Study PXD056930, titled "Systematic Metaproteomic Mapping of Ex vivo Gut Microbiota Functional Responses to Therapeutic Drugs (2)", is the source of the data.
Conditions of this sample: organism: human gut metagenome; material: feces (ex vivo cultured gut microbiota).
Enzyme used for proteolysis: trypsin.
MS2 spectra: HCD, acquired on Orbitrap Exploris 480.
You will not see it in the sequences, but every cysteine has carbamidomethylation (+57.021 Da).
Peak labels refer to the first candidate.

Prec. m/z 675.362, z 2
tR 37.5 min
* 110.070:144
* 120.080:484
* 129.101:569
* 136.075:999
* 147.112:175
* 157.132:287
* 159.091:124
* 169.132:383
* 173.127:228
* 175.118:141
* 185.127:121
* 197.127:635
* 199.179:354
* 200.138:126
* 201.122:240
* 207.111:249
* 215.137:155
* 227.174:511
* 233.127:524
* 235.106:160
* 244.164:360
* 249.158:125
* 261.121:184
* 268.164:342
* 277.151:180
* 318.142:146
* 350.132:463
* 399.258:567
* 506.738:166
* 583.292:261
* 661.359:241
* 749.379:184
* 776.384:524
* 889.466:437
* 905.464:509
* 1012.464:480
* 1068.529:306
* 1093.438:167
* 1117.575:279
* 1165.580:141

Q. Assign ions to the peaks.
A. 147.112 [y1 +K]; 244.164 [y2 +P]; 749.379 [y7]; 905.464 [y9 +GV]; 1068.529 [y10 +Y]; 1165.580 [y11 +P]; 583.292 [y11²⁺]; 185.127 [b2 +AL]; 129.101 [y1-H2O]; 157.132 [a2]; 318.142 [internal PYG]; 120.080 [Imm-F]; 136.075 [Imm-Y]

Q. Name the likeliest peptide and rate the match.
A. ALPYGVEGFATPK [very strong]